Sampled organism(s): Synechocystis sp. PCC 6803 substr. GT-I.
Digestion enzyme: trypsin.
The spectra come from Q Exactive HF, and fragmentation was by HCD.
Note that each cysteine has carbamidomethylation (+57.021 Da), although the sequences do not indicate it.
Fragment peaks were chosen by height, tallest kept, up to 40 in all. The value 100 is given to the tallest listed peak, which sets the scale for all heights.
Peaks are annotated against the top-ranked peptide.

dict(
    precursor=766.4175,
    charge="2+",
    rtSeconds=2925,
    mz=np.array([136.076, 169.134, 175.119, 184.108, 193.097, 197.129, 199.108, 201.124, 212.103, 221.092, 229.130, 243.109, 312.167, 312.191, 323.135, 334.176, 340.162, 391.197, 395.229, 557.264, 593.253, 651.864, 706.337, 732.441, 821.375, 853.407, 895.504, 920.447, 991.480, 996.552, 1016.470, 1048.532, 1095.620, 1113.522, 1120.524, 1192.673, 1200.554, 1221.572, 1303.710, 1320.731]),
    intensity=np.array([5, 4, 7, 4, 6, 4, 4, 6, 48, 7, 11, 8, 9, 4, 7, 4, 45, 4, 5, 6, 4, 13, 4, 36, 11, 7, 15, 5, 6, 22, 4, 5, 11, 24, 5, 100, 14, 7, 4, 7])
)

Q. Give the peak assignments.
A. 175.119 is y1+, 732.441 is y6+, 895.504 is y7+, 996.552 is y8+, 1095.620 is y9+, 1192.673 is y10+, 1320.731 is y11+, 212.103 is b2+, 340.162 is b3+, 1303.710 is y11-NH3+, 651.864 is y11-H2O++, 323.135 is b3-NH3+, 184.108 is a2+, 312.167 is a3+, 169.134 is PV-CO internal, 197.129 is PV internal, 201.124 is VT internal, 243.109 is NQ internal, 136.076 is imm. Y

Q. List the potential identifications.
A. PNQPVTYPIFTVR - 99%

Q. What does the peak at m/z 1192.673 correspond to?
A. What appears at m/z 1192.673 is y10+, namely the last 10 residues (PVTYPIFTVR), charge 1+.

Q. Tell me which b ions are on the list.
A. b2 and b3.

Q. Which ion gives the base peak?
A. m/z 1192.673, ion y10+, the last 10 residues (PVTYPIFTVR), charge 1+.

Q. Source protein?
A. Cytochrome b559 subunit beta (psbF, P09191), residues 6 to 18.